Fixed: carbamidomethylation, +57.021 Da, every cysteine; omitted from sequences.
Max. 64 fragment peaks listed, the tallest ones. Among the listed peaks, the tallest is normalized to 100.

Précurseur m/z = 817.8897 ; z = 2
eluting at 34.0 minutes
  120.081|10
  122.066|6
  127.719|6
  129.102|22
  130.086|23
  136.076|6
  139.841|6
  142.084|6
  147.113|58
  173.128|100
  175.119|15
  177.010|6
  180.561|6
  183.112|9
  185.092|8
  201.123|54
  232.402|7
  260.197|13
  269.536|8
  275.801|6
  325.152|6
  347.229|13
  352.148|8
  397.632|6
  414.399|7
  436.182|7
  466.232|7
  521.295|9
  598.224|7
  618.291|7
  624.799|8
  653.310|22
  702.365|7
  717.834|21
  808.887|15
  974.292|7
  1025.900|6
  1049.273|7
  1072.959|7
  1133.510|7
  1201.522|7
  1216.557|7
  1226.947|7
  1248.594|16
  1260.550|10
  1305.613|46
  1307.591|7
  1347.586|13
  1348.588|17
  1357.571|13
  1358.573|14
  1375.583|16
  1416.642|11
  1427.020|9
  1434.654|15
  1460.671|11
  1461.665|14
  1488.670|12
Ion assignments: none
Top candidate: unknown
Neutral mass: 1633.765 Da

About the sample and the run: The enzyme used for digestion was trypsin. The mass spectrometer was Q Exactive.